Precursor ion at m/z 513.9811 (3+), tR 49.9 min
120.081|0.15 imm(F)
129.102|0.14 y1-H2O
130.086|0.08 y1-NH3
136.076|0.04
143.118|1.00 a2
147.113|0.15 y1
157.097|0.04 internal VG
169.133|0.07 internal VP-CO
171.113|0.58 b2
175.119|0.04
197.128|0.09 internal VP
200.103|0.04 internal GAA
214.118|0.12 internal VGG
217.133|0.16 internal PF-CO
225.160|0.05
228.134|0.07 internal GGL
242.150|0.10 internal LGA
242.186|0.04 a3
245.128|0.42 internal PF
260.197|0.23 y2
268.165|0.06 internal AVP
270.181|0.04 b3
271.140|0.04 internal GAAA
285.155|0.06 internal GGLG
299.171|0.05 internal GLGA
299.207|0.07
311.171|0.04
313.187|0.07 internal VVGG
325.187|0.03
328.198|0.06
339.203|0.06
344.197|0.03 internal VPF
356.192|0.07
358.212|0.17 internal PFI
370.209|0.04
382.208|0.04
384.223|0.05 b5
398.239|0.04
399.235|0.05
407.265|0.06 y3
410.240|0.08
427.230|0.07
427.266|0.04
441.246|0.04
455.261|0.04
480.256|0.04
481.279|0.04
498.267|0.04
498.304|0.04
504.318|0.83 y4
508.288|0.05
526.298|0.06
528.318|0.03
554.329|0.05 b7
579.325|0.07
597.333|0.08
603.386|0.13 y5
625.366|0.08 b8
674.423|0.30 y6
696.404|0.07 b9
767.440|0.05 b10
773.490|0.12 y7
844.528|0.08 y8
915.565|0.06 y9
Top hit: AVVGGLGAAAVAVPFIK
Estimated confidence: 0.99
Precursor error: +2.0 ppm | Explained intensity: 81% | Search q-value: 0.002 | Organism: Aliivibrio salmonicida | Observed mass: 1538.921 Da | Cleavage: one end was not made by the enzyme

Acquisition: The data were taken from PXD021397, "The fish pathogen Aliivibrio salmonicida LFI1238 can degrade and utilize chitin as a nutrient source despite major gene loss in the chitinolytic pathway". organism=Aliivibrio salmonicida LFI1238. Conditions of this sample: strain: LFI1238; medium: minimal medium with 1% beta-chitin as sole carbon source; time: mid-exponential phase. The peptides result from digestion with trypsin. The instrument in this experiment was Q Exactive; ions were fragmented by HCD.